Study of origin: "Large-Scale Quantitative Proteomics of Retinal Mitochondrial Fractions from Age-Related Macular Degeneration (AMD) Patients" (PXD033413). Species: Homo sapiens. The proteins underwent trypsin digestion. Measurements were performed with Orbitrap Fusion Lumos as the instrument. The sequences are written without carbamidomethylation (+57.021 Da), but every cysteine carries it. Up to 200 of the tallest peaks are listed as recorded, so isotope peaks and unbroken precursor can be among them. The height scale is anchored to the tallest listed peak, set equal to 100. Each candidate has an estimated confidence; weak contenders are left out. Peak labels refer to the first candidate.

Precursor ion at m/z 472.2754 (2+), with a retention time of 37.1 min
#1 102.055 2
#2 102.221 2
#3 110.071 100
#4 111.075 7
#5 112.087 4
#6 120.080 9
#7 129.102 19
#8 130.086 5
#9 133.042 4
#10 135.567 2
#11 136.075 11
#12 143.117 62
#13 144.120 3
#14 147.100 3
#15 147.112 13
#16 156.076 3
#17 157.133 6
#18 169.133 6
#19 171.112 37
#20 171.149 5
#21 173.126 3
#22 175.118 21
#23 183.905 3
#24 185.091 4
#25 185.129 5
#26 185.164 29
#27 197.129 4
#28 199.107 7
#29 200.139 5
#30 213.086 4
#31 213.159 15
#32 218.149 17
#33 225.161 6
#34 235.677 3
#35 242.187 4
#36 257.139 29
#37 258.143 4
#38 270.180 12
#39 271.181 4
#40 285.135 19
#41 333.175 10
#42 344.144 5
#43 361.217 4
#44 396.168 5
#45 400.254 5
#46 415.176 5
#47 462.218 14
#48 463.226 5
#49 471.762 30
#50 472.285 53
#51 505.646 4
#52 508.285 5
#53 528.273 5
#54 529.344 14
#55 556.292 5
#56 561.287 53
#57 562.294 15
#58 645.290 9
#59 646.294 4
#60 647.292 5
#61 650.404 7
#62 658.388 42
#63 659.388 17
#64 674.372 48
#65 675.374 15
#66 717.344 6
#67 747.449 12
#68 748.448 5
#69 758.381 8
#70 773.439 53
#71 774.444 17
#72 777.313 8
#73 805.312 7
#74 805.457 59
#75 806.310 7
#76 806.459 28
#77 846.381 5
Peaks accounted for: 147.112 is y1; 218.149 is y2; 333.175 is y3; 462.218 is y4; 561.287 is y5; 674.372 is y6; 773.439 is y7; 171.112 is b2; 270.180 is b3; 129.102 is y1-H2O; 130.086 is y1-NH3; 200.139 is y2-H2O; 143.117 is a2; 242.187 is a3; 344.144 is int. VED; 102.055 is immonium E; 144.120 is a2 isotope; 271.181 is b3 isotope; 562.294 is y5 isotope; 675.374 is y6 isotope; 774.444 is y7 isotope
Call: AVVIVEDAK
Estimated probability: 99%
Close rivals: nothing close
Modified residues: none
Elemental formula: C42H74N10O14
Calculated mass: 942.5386 Da
Mass error: -2.5 ppm
Explained intensity: 38%
Bonds covered: 7 of 8
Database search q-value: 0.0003
Taxon: Homo sapiens
Precursor neutral mass: 942.536 Da